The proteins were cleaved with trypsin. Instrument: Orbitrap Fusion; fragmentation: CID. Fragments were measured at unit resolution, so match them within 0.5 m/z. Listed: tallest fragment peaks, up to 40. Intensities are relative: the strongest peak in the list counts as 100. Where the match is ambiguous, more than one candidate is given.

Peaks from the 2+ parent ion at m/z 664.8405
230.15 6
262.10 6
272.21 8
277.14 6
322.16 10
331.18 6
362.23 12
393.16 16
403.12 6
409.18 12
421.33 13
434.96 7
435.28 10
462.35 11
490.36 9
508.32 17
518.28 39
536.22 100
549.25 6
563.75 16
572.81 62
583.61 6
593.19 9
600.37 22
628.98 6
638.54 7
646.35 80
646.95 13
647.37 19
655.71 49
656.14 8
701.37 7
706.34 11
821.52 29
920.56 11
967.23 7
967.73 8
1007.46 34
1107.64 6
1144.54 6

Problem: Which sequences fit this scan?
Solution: LAHSVDSSAVSAGK (prob. 99%)

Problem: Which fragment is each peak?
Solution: y4 362.23; y8 706.34; y9 821.52; y10 920.56; y11 1007.46; y12 1144.54; y12++ 572.81; b3 322.16; b4 409.18; b5 508.32; b9++ 434.96; b10 967.73; b5-H2O 490.36; b12-H2O 1107.64; y12-H2O++ or b12++ 563.75; p-H2O++ 655.71